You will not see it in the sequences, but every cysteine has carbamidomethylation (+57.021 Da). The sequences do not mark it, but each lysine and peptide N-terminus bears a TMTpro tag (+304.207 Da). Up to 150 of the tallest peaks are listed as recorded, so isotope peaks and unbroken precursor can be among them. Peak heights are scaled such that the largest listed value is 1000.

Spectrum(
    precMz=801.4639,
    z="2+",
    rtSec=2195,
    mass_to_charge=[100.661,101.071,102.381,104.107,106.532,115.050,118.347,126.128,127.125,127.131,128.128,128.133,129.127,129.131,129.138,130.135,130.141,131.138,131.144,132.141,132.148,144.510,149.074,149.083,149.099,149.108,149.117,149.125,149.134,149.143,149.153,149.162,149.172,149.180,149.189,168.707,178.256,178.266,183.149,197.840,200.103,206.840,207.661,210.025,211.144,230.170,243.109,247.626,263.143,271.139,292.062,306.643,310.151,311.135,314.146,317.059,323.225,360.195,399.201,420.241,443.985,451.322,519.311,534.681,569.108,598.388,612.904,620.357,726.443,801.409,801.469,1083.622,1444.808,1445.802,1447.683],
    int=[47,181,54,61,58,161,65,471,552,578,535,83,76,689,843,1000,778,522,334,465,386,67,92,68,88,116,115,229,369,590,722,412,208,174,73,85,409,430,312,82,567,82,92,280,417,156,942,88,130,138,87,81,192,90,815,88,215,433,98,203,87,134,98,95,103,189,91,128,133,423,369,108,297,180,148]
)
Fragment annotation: 451.322: y1, 598.388: y2, 726.443: y3, 1083.622: y6, 420.241: b1, 519.311: b2, 620.357: b3, 101.071: imm. Q, 126.128: tag reporter, 127.125: tag reporter, 127.131: tag reporter, 128.128: tag reporter, 128.133: tag reporter, 129.127: tag reporter, 129.131: tag reporter, 129.138: tag reporter, 130.135: tag reporter, 130.141: tag reporter, 131.138: tag reporter, 131.144: tag reporter, 132.141: tag reporter, 132.148: tag reporter
Candidate sequences:
- DVTQQQFK: 90%
PTMs: only the fixed ones | Precursor mass error: +3.9 ppm | Backbone bonds with an ion: 6 of 7 | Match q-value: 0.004 | From protein: Proteasome activator complex subunit 4 (Psme4, Q5SSW2) | Location: 1018-1025

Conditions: Organism of origin: Mus musculus. Sample details: material: heart. Peptides were produced with trypsin as the protease. Acquisition: HCD on Orbitrap Fusion Lumos.